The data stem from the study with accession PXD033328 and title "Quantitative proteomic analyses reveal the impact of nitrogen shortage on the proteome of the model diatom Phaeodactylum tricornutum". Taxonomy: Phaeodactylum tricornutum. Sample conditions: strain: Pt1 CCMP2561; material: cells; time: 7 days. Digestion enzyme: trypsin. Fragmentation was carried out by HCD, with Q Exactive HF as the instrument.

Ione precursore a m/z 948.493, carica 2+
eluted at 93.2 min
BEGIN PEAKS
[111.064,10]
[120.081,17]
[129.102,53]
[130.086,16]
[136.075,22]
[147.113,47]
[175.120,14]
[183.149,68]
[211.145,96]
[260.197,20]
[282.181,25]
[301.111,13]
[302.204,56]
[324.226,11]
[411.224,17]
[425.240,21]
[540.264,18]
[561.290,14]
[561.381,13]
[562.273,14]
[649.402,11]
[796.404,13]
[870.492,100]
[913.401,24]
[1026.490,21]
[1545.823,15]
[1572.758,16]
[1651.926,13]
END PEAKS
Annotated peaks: 147.113 y1, 260.197 y2, 561.290 y5, 870.492 y8, 1572.758 y14, 211.145 b2, 324.226 b3, 913.401 b8, 1026.490 b9, 129.102 y1-H2O, 130.086 y1-NH3, 183.149 a2, 282.181 int. PLA, 411.224 int. PLAE, 425.240 int. PLVD, 540.264 int. PLVDD
Plausible peptides:
- IPLAEC[+57.0215]NDIPLVDDALK [0.90]
Formula: C83H138N20O28S
Calculated monoisotopic mass: 1894.9710 Da
Explained intensity: 73%
Cleavages seen: 7 of 16
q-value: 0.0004
Protein: Elongation factor G, mitochondrial (PHATRDRAFT_11189, B7FVU7)